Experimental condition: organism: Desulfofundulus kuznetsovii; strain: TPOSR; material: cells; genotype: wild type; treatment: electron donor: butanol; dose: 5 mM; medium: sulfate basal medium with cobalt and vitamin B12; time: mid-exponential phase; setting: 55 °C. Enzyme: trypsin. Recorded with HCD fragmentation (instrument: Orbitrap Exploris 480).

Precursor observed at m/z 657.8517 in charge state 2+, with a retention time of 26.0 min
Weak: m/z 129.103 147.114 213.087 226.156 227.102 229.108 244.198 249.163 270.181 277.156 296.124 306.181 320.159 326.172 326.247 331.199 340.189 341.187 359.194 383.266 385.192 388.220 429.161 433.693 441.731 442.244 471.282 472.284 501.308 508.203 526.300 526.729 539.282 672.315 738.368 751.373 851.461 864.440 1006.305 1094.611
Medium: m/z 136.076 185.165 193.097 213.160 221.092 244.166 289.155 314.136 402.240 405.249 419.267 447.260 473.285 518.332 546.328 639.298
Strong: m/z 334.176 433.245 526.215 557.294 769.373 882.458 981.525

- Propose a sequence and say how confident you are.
  1) GYIVLPDPTDPK, very strong, 99%

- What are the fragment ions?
  129.10 (y1-18); 136.08 (immonium Y); 147.11 (y1); 185.17 (internal IV-28); 193.10 (a2); 213.09 (internal PD); 213.16 (internal IV); 221.09 (b2); 226.16 (y2-18); 244.17 (y2); 277.16 (internal YI); 296.12 (internal DPT-18); 306.18 (a3); 314.14 (internal DPT); 326.17 (internal LPD); 334.18 (b3); 359.19 (y3); 385.19 (y7(2+)); 405.25 (a4); 429.16 (internal DPTD); 433.25 (b4); 441.73 (y8(2+)); 518.33 (a5); 526.22 (internal PDPTD); 539.28 (y5-18); 546.33 (b5); 557.29 (y5); 672.32 (y6); 769.37 (y7); 864.44 (y8-18); 882.46 (y8); 981.53 (y9); 1094.61 (y10)

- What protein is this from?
  Glutamate synthase domain-containing protein 2 (SAMN02745218_02263, A0A1M5BPT1, Desulfofundulus australicus), residues 247 to 258.

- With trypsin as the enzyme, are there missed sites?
  Zero missed sites.